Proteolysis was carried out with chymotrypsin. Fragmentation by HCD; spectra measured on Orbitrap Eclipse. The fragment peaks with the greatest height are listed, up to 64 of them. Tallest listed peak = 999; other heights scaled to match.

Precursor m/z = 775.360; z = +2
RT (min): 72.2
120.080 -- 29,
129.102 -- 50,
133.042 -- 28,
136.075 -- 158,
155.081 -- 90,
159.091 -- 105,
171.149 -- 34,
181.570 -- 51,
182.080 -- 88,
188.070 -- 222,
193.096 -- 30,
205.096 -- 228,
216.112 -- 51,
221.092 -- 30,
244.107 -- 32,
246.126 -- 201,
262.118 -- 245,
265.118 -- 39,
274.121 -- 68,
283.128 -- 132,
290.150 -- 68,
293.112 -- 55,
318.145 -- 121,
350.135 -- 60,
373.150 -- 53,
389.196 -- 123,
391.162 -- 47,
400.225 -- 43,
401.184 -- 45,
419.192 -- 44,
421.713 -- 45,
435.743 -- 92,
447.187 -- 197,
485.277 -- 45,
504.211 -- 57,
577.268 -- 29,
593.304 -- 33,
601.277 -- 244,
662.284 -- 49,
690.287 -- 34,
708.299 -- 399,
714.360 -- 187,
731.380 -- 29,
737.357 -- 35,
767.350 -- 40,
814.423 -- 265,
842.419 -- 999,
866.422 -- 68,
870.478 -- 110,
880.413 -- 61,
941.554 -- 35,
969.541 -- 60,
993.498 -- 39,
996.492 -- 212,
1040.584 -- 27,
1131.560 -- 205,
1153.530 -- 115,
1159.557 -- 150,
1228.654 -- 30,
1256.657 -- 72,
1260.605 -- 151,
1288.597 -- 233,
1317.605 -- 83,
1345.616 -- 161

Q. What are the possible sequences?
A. MTRPDLQPGYEGW - 99%

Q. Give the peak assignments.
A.
immonium Y 136.075
internal-PG 155.081
immonium W 159.091
internal-GY-CO 193.096
y1 205.096
internal-GY 221.092
y2-H2O 244.107
y2 262.118
internal-YE-CO 265.118
internal-YE 293.112
internal-PGY 318.145
internal-GYE 350.135
y3-H2O 373.150
b3 389.196
y3 391.162
b7++ 421.713
internal-PGYE 447.187
internal-PGYEG 504.211
b5 601.277
y6-H2O 690.287
y6 708.299
b6 714.360
a7 814.423
b7 842.419
b9 996.492
a10 1131.560
b10 1159.557
a11 1260.605
b11 1288.597
b12 1345.616

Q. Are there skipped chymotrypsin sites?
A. The enzyme failed to cut after L6 and Y10, giving a count of 2.

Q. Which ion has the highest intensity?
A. The signal at m/z 842.419 is annotated b7: the first 7 residues (MTRPDLQ), charge 1+.

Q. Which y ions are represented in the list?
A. y1, y2, y3 and y6.